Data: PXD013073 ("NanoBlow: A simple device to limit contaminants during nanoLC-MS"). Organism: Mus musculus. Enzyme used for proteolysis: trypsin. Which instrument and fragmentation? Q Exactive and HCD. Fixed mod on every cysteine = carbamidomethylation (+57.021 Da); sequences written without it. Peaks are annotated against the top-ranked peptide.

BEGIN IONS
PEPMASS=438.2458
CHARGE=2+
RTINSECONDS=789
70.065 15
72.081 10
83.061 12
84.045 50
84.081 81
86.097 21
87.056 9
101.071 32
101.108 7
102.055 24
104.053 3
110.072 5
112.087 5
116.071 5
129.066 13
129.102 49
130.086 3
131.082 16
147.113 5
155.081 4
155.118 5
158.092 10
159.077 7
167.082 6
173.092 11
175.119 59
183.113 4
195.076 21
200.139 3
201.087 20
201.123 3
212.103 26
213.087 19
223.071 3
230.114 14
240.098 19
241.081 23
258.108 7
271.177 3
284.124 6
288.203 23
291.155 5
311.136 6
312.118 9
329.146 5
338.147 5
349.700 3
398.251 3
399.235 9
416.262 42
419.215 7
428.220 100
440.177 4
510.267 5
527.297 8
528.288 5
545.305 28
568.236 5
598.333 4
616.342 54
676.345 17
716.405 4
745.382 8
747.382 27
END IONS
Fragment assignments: 175.119: y(1), 416.262: y(3), 676.345: y(5), 747.382: y(6), 200.139: b(2), 158.092: y(1)-NH3, 398.251: y(3)-H2O, 399.235: y(3)-NH3, 183.113: b(2)-NH3, 101.108: a(1), 84.045: E-H2O immonium, 84.081: K-NH3 immonium, 86.097: L/I immonium, 101.071: Q immonium, 102.055: E immonium, 104.053: M immonium, 112.087: R-NH3 immonium
Top candidate: KAEMLQR
Conf.: low, 60%
Alternative assignments: KAMELQR (very low, 15%); KAEMQLR (very low, 10%)
Two adjacent residues could be the other way round.